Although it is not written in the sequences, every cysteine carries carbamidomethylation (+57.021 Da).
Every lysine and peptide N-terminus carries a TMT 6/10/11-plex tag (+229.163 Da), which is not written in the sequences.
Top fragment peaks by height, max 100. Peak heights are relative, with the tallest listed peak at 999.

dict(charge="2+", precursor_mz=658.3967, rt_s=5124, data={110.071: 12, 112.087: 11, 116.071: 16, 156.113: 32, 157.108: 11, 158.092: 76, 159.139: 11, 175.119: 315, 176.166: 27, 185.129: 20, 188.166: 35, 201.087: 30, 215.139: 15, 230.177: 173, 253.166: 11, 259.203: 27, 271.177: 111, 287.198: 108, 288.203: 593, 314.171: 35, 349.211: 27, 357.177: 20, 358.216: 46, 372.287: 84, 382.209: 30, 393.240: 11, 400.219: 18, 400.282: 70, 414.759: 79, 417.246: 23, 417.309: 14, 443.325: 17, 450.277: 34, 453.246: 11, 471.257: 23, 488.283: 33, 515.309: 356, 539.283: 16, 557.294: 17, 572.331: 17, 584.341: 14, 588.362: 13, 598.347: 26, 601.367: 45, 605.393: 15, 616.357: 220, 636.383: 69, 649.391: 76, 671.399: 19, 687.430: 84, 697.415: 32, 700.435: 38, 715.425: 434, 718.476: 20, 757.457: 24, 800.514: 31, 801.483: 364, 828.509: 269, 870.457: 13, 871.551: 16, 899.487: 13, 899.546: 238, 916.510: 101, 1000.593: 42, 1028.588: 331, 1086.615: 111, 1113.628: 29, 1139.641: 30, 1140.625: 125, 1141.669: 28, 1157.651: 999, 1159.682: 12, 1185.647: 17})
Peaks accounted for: {"175.119": "y1", "288.203": "y2", "417.246": "y3", "488.283": "y4", "601.367": "y5", "700.435": "y6", "801.483": "y7", "916.510": "y8", "515.309": "b3", "616.357": "b4", "715.425": "b5", "828.509": "b6", "899.546": "b7", "1028.588": "b8", "1141.669": "b9", "157.108": "y1-H2O", "158.092": "y1-NH3", "271.177": "y2-NH3", "400.219": "y3-NH3", "471.257": "y4-NH3", "584.341": "y5-NH3", "899.487": "y8-NH3", "598.347": "b4-H2O", "697.415": "b5-H2O", "800.514": "a6", "871.551": "a7", "1000.593": "a8", "649.391": "precursor-H2O^2+", "185.129": "internal LA", "201.087": "internal AE", "314.171": "internal LAE", "112.087": "imm. R-NH3"}
Top candidate: GIDTVLAELR
ID confidence: near certain
Lower-ranked matches: n/a
Mods: only the fixed ones
Molecular formula: C55[13C]4H103N14[15N]O18
Precursor mass error: +6.0 ppm
Bond coverage: 8 of 9
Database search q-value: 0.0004
Species: Escherichia coli
Observed mass: 1314.779 Da

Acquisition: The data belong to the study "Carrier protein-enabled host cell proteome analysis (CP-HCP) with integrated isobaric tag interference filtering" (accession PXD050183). The material is from Escherichia coli. Experimental condition: strain: DH5-alpha; material: cell lysate digest; medium: LB broth. Proteolysis was carried out with trypsin. Mass spectrometer Orbitrap Fusion, fragmentation HCD.